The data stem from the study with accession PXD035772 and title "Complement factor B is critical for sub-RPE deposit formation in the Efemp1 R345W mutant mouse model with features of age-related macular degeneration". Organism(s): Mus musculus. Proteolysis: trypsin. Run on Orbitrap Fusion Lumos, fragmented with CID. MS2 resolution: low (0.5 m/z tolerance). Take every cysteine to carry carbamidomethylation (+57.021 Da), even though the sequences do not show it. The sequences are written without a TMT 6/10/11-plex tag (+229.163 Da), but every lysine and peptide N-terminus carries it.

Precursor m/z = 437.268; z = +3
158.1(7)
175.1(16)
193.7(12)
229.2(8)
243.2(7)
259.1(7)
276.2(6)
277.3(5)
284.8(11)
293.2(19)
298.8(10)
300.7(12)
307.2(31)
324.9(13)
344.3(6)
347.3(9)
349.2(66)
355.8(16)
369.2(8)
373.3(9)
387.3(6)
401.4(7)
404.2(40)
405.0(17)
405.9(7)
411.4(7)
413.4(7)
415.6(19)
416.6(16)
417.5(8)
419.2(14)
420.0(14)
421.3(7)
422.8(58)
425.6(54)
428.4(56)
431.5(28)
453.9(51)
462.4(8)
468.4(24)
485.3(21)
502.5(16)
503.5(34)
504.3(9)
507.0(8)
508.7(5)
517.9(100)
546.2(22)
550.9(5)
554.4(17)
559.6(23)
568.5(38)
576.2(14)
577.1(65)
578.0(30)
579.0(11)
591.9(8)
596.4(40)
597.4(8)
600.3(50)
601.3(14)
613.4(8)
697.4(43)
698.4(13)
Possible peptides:
* RVQPPVQTR (0.99)
PTMs: only the fixed ones
Chemical formula: C54[13C]4H101N18[15N]O15
Intensity explained: 47%
Bond coverage: 6 of 8
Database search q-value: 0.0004
Taxon: Mus musculus
Ions assigned: 175.1: y1, 276.2: y2, 404.2: y3, 600.3: y5, 300.7: y5^2, 697.4: y6, 349.2: y6^2, 413.4: y7^2, 485.3: b2, 613.4: b3, 307.2: b3^2, 355.8: b4^2, 453.9: b6^2, 517.9: b7^2, 568.5: b8^2, 158.1: y1-17, 259.1: y2-17, 387.3: y3-17, 596.4: b3-17, 431.5: precursor-18^3, 597.4: b3-17 iso1, 601.3: y5 iso1, 698.4: y6 iso1